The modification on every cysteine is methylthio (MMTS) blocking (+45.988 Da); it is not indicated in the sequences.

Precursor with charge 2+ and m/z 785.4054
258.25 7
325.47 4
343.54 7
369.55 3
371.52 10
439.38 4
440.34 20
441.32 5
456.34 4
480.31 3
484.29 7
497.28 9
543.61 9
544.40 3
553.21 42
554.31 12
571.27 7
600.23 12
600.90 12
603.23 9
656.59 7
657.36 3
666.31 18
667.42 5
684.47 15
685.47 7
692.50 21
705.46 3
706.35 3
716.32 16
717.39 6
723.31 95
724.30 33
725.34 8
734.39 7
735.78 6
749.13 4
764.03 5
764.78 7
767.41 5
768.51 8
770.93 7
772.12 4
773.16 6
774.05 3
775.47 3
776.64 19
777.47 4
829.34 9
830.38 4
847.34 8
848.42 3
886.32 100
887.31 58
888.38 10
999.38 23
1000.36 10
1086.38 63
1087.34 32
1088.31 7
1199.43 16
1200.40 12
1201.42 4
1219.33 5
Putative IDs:
1. ADAIISIYPEGHQR, 0.99
Modifications: none; Molecular formula: C69H108N20O22; Precursor error: +1.0 ppm; Bonds covered: 9 of 13; Taxon: Bemisia tabaci; Neutral mass: 1568.796 Da
Peak labels: 258.25 b3+, 440.34 y3+, 441.32 y3+ M+1, 456.34 a5+, 480.31 y4-NH3+, 484.29 b5+, 497.28 y4+, 553.21 b6-H2O+, 554.31 b6-H2O+ M+1, 571.27 b6+, 600.23 y10++, 666.31 b7-H2O+, 667.42 b7-H2O+ M+1, 684.47 b7+, 685.47 b7+ M+1, 692.50 y12++, 706.35 y6-NH3+, 723.31 y6+, 724.30 y6+ M+1, 776.64 precursor-H2O++, 829.34 b8-H2O+, 830.38 b8-H2O+ M+1, 847.34 b8+, 848.42 b8+ M+1, 886.32 y7+, 887.31 y7+ M+1, 999.38 y8+, 1000.36 y8+ M+1, 1086.38 y9+, 1087.34 y9+ M+1, 1199.43 y10+, 1200.40 y10+ M+1

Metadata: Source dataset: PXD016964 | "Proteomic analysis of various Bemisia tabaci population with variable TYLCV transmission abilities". Organism(s): Bemisia tabaci. Sample conditions: material: whole adult insects; medium: cotton seedlings. The protease here was trypsin. Measured on LTQ Orbitrap Velos. Fragment tolerance: 0.5 m/z.